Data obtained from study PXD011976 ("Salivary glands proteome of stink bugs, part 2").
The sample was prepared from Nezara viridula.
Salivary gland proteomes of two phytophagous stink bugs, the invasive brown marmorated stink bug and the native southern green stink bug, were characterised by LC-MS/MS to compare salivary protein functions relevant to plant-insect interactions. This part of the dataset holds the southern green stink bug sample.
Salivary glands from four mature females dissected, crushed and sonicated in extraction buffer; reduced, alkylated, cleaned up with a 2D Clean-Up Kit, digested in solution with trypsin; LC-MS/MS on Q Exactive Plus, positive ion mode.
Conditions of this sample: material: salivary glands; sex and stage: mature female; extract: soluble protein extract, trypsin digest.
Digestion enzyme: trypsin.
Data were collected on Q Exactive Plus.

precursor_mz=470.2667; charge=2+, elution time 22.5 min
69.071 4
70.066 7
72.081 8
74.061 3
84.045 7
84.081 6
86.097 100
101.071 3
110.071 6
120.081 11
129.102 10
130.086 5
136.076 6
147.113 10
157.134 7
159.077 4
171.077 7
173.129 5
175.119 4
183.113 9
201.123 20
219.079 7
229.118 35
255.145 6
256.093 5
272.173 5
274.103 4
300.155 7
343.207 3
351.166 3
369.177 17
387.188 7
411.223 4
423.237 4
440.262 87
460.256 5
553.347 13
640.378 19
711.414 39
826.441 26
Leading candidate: IDASLPAPR
Conf.: very high, 99%
Formula: C41H70N12O13
Cleavages seen: 8 of 8
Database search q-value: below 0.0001
Source protein: Adenylate kinase (Ak2, A0A9P0MT04)
Organism: Nezara viridula
Precursor neutral mass: 938.519 Da
Residues whose order the peaks leave open: none
Annotated peaks: 175.119 [y1+]; 272.173 [y2+]; 343.207 [y3+]; 440.262 [y4+]; 553.347 [y5+]; 640.378 [y6+]; 711.414 [y7+]; 826.441 [y8+]; 229.118 [b2+]; 300.155 [b3+]; 387.188 [b4+]; 255.145 [y2-NH3+]; 423.237 [y4-NH3+]; 369.177 [b4-H2O+]; 201.123 [a2+]; 159.077 [int. AS]; 256.093 [int. DAS-H2O]; 274.103 [int. DAS]; 70.066 [immonium P]; 86.097 [immonium L/I]